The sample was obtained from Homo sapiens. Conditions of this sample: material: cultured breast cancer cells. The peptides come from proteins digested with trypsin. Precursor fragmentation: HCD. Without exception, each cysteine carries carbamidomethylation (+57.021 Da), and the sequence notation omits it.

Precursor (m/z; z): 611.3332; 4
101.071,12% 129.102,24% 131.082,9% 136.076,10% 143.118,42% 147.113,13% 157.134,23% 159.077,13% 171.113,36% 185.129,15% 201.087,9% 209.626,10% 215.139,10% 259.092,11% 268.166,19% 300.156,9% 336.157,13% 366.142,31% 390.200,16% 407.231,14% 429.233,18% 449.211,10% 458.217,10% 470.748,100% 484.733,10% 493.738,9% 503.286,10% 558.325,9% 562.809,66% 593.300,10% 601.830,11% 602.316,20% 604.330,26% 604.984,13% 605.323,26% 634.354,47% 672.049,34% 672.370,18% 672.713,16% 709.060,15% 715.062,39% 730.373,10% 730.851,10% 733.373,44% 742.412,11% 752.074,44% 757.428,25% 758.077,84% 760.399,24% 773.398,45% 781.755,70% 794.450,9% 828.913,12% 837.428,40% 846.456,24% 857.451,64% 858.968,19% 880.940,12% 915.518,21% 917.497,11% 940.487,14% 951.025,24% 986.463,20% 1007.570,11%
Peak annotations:
147.113: y1
794.450: y13^2
858.968: y14^2
951.025: y16^2
634.354: y16^3
1007.570: y17^2
672.049: y17^3
715.062: y18^3
758.077: y19^3
781.755: y20^3
171.113: b2
300.156: b3
129.102: y1-H2O
837.428: b8-H2O
143.118: a2
101.071: immonium Q
Candidates: {"VAEELALEQAKKESEDQKRLK": "90%"}
Modifications: none
Molecular formula: C104H180N30O37
Calculated monoisotopic mass: 2441.3126 Da
Intensity explained: 34%
Protein match: MICOS complex subunit MIC19 (CHCHD3, Q9NX63)
Position in protein: 66-86
Taxon: Homo sapiens
Residues the ladder does not order: A6-L7, Q9-L20